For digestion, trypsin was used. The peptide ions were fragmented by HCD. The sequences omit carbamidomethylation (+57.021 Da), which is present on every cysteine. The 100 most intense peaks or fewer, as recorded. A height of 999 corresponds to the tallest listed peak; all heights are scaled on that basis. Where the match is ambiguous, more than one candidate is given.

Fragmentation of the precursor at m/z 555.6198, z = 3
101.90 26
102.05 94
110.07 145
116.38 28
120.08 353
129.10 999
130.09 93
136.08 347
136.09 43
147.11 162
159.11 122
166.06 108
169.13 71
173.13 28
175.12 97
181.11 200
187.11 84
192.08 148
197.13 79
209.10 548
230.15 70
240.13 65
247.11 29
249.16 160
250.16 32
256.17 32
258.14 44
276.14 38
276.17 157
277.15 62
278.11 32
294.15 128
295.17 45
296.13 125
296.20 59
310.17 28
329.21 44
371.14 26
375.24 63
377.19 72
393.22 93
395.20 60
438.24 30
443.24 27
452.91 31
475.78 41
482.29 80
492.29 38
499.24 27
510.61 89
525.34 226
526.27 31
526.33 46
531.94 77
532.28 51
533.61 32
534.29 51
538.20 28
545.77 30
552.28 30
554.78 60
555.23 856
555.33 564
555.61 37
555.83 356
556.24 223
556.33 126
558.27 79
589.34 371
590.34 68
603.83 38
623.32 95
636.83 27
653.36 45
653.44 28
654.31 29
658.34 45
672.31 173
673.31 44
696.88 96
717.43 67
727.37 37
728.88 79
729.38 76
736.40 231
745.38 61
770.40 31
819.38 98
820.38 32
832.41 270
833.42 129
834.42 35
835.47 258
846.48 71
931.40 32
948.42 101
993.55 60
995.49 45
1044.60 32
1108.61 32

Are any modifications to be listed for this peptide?
Yes, this peptide carries oxidation on M13.

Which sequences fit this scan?
* AHSVYNFEKPVVM(+15.99)K - 99%

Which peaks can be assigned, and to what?
147.11 = y1; 294.15 = y2; 393.22 = y3; 492.29 = y4; 589.34 = y5; 295.17 = y5(2+); 717.43 = y6; 846.48 = y7; 993.55 = y8; 728.88 = y12(2+); 531.94 = y13(3+); 209.10 = b2; 296.13 = b3; 395.20 = b4; 558.27 = b5; 672.31 = b6; 819.38 = b7; 948.42 = b8; 129.10 = y1-H2O; 130.09 = y1-NH3; 230.15 = y2-CH4SO; 276.14 = y2-H2O; 525.34 = y5-CH4SO; 653.44 = y6-CH4SO; 696.88 = y12-CH4SO(2+); 377.19 = b4-H2O; 654.31 = b6-H2O; 931.40 = b8-NH3; 181.11 = a2; 534.29 = precursor-CH4SO(3+); 159.11 = int(SV-CO); 169.13 = int(PV-CO); 187.11 = int(SV); 197.13 = int(PV); 240.13 = int(EK-H2O); 247.11 = int(VM(+15.99)); 258.14 = int(EK); 296.20 = int(PVV); 102.05 = immonium E; 110.07 = immonium H; 120.08 = immonium F; 136.08 = immonium Y; 590.34 = y5+i; 673.31 = b6+i; 729.38 = y12(2+)+i